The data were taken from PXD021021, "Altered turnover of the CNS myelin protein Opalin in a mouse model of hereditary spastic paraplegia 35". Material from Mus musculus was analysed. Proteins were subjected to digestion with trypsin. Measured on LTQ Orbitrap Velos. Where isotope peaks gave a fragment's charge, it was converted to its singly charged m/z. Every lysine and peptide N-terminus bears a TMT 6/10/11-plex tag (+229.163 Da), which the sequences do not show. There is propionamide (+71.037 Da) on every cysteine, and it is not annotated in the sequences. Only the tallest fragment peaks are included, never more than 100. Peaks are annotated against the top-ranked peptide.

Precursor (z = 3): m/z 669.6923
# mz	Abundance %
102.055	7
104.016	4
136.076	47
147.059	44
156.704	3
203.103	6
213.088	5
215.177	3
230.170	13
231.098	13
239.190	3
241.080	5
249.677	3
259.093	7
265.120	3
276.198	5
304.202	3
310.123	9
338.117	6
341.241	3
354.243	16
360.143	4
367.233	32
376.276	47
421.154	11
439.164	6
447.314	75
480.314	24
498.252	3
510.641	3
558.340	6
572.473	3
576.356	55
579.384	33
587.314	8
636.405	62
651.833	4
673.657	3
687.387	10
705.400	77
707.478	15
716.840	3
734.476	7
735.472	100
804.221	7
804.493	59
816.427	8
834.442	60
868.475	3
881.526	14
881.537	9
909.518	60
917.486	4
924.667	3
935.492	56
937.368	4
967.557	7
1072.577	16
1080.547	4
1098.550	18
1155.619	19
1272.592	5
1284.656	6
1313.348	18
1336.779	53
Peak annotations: [(376.276, "y1"), (447.314, "y2"), (576.356, "y3"), (705.400, "y4"), (834.442, "y5"), (935.492, "y6"), (1098.550, "y7"), (1272.592, "y8"), (367.233, "b1"), (480.314, "b2"), (579.384, "b3"), (636.405, "b4"), (735.472, "b5"), (909.518, "b6"), (1072.577, "b7"), (587.314, "b8++"), (651.833, "b9++"), (558.340, "y3-H2O"), (687.387, "y4-H2O"), (816.427, "y5-H2O"), (917.486, "y6-H2O"), (1080.547, "y7-H2O"), (1155.619, "b8-H2O"), (1284.656, "b9-H2O"), (707.478, "a5"), (881.526, "a6"), (203.103, "TE-CO internal"), (213.088, "TE-H2O internal"), (231.098, "TE internal"), (241.080, "EE-H2O internal"), (259.093, "EE internal"), (265.120, "YT internal"), (310.123, "CY-CO internal"), (338.117, "CY internal"), (360.143, "TEE internal"), (421.154, "CYT-H2O internal"), (439.164, "CYT internal"), (102.055, "E immonium"), (136.076, "Y immonium"), (230.170, "whole tag")]
Plausible peptides:
* HLVGVCYTEEEAK (confidence 0.99)
Molecular formula: C83[13C]8H145N19[15N]2O27S
Intensity explained: 78%
Cleavages seen: 12 of 12
Taxon: Mus musculus
Neutral mass: 2006.055 Da